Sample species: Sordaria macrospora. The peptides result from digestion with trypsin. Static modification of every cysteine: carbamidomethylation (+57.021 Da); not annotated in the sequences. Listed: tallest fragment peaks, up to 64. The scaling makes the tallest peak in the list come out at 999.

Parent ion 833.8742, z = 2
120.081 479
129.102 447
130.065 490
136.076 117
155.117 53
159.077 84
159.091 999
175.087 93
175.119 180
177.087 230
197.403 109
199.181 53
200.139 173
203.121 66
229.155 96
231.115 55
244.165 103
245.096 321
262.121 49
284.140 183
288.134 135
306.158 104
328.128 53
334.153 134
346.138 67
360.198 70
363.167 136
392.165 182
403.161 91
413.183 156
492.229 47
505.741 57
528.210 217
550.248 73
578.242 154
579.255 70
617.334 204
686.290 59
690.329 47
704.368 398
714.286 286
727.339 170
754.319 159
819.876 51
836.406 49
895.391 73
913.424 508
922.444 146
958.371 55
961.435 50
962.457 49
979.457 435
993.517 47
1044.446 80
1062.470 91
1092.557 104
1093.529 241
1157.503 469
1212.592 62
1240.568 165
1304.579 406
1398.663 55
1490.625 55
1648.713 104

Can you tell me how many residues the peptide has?
Number of residues: 13.

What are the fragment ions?
  177.09 y2 +TG
  363.17 y3 +W
  754.32 y6 +PM(ox)F
  200.14 b2 +KA
  727.34 b6
  913.42 b7 +W
  505.74 b8^2 +P
  1157.50 b9 +M(ox)
  579.26 b9^2
  1304.58 b10 +F
  159.08 y2-H2O
  492.23 y4-H2O
  690.33 y6-CH4SO
  392.17 internal-PM(ox)F
  413.18 internal-PWE
  528.21 internal-PWED
  578.24 internal-WPM(ox)F
  714.29 internal-PWEDW
  120.08 immonium F
  159.09 immonium W

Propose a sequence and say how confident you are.
1. KAPWEDWPM(ox)FWTG (98%)

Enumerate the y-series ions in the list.
y2, y3 and y6.

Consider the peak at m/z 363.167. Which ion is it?
The ion y3 accounts for m/z 363.167: the last 3 residues (WTG), charge 1+.